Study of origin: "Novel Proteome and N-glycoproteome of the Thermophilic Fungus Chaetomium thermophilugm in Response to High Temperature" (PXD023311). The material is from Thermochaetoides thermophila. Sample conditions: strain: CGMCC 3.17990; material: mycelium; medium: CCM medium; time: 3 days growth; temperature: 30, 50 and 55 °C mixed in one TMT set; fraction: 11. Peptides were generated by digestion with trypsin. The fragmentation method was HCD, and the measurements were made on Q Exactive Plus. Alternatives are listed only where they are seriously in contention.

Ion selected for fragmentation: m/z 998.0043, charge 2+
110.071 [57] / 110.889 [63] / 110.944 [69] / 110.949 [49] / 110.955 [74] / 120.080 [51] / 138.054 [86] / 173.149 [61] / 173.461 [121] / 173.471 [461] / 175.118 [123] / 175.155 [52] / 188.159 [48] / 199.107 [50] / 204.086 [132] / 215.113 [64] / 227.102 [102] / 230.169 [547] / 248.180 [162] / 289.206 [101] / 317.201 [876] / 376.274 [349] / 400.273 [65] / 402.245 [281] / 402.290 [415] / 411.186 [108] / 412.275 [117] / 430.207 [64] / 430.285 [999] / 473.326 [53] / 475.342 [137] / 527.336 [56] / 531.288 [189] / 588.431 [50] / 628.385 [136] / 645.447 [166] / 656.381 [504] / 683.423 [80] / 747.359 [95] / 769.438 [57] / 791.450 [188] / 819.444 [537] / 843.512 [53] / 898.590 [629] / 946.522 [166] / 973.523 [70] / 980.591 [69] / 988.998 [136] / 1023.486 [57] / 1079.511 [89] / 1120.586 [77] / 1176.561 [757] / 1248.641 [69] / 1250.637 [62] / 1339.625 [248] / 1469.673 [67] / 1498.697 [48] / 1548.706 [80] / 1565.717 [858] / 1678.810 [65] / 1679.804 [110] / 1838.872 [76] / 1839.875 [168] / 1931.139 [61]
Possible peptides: {"(tmt)-SLPEYPGFQSEEGIGR": "99%"}
Mods: a TMT 6/10/11-plex tag on the N-terminus
Theoretical neutral mass: 1993.9948 Da
Precursor error: -0.4 ppm
Matched intensity: 67%
Bond coverage: 12 of 15
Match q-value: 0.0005
Protein: GTPase-activating protein gyp2-like protein (CTHT_0007900, G0RZW8)
Location: 334-349
Species: Chaetomium thermophilum
Neutral mass: 1993.994 Da
Peak annotations:
110.071 [57] = unassigned / 110.889 [63] = unassigned / 110.944 [69] = unassigned / 110.949 [49] = unassigned / 110.955 [74] = unassigned / 120.080 [51] = immonium F / 138.054 [86] = unassigned / 173.149 [61] = unassigned / 173.461 [121] = unassigned / 173.471 [461] = unassigned / 175.118 [123] = y(1) / 175.155 [52] = unassigned / 188.159 [48] = unassigned / 199.107 [50] = internal PE-CO / 204.086 [132] = unassigned / 215.113 [64] = y(2)-NH3 / 227.102 [102] = internal PE / 230.169 [547] = cleaved tag / 248.180 [162] = unassigned / 289.206 [101] = a(1) / 317.201 [876] = b(1) / 376.274 [349] = unassigned / 400.273 [65] = unassigned / 402.245 [281] = y(4) / 402.290 [415] = a(2) / 411.186 [108] = unassigned / 412.275 [117] = b(2)-H2O / 430.207 [64] = internal PGFQ / 430.285 [999] = b(2) / 473.326 [53] = unassigned / 475.342 [137] = unassigned / 527.336 [56] = b(3) / 531.288 [189] = y(5) / 588.431 [50] = unassigned / 628.385 [136] = a(4) / 645.447 [166] = unassigned / 656.381 [504] = b(4) / 683.423 [80] = unassigned / 747.359 [95] = y(7) / 769.438 [57] = unassigned / 791.450 [188] = a(5) / 819.444 [537] = b(5) / 843.512 [53] = unassigned / 898.590 [629] = unassigned / 946.522 [166] = unassigned / 973.523 [70] = b(7) / 980.591 [69] = unassigned / 988.998 [136] = precursor-H2O^2 / 1023.486 [57] = unassigned / 1079.511 [89] = y(10) / 1120.586 [77] = b(8) / 1176.561 [757] = y(11) / 1248.641 [69] = b(9) / 1250.637 [62] = unassigned / 1339.625 [248] = y(12) / 1469.673 [67] = unassigned / 1498.697 [48] = unassigned / 1548.706 [80] = y(14)-NH3 / 1565.717 [858] = y(14) / 1678.810 [65] = y(15) / 1679.804 [110] = y(15) 13C / 1838.872 [76] = unassigned / 1839.875 [168] = unassigned / 1931.139 [61] = unassigned